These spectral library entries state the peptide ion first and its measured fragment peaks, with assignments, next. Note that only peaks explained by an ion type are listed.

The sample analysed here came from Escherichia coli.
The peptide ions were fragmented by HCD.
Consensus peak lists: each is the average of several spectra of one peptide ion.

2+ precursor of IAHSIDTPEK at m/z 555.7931
BEGIN PEAKS
84.045 6 immonium E-H2O
84.081 35 immonium K-NH3
86.097 33 immonium L/I
102.055 5 immonium E
110.071 100 immonium H
129.102 30 y1-H2O+
130.086 20 y1-NH3+
147.113 25 y1+
157.133 9 a2+
173.128 3 int(SI-CO)
181.109 4 int(AH-CO)
185.128 3 b2+
199.107 7 int(TP)
201.123 2 int(SI)
207.087 2 int(HS-H2O)
209.104 15 int(AH)
225.098 14 int(HS)
227.102 10 int(PE)
258.144 7 y2-H2O+
276.155 5 y2+
278.124 3 int(AHS-H2O)
296.134 3 int(AHS)
304.178 4 b3-H2O+
322.187 13 b3+
355.197 3 y3-H2O+
373.208 27 y3+
391.208 3 b4-H2O+
409.217 4 b4+
453.208 8 int(HSID)
454.727 11 y8-H2O++
463.732 23 y8++
474.255 14 y4+
490.245 5 y9-H2O++
499.253 5 y9++
589.281 4 y5+
637.330 4 b6+
702.361 5 y6+
771.386 3 y7-H2O+
789.398 14 y7+
END PEAKS
Certainty: 99%

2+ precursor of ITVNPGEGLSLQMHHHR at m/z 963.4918
BEGIN PEAKS
175.120 26 y1+
187.145 6 a2+
197.129 10 b2-H2O+
215.140 21 b2+
284.124 7 int(PGE)
296.198 19 b3-H2O+
312.178 26 y2+
315.167 9 int(TVN)
341.146 6 int(PGEG)
428.252 7 b4+
449.239 31 y3+
586.299 13 y4+
717.335 14 y5+
740.867 13 y13-H2O++
749.871 100 y13++
797.886 9 y14-H2O++
798.388 10 y14-NH3++
806.896 26 y14++
845.401 13 y6+
856.431 18 y15++
906.941 8 y16++
954.479 18 precursor-H2O++
954.984 25 precursor-NH3++
958.478 9 y7+
1045.507 31 y8+
1158.606 6 y9+
1215.611 33 y10+
1344.665 13 y11+
1401.680 12 y12+
1498.739 72 y13+
1612.771 9 y14+
1613.754 11 y14+ 13C
END PEAKS
Certainty: 99%

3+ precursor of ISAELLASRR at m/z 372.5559
BEGIN PEAKS
84.045 4 immonium E-H2O
86.097 100 immonium L/I
102.055 7 immonium E
112.087 7 immonium R-NH3
173.129 7 a2+
175.119 22 y1+
201.123 4 b2+
288.119 8 int(SAE)
314.195 7 y2-NH3+
358.232 9 y6++
422.754 5 y7++
458.273 15 y8++
472.264 6 y4-NH3+
489.290 3 y4+
492.784 3 y9-H2O++
501.789 43 y9++
602.374 3 y5+
END PEAKS
Certainty: 99%

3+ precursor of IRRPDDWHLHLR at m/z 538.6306
BEGIN PEAKS
158.092 5 y1-NH3+
159.091 9 immonium W
175.119 45 y1+
213.650 5 b3++
253.166 4 b2-NH3+
271.179 5 y2-NH3+
288.202 6 y2+
319.690 57 b5++
338.208 9 y5++
377.204 100 b6++
422.733 5 y6-NH3++
425.262 17 y3+
431.248 12 y6++
530.258 6 b8-NH3++
532.628 18 precursor-H2O+++
532.956 55 precursor-NH3+++
586.799 6 b9-NH3++
595.314 11 b9++
621.347 5 b5-NH3+
663.844 15 b10++
675.403 13 y5+
720.389 6 b11++
736.374 18 b6-NH3+
753.400 5 b6+
861.486 46 y6+
922.453 6 b7-NH3+
976.510 25 y7+
END PEAKS
Certainty: 99%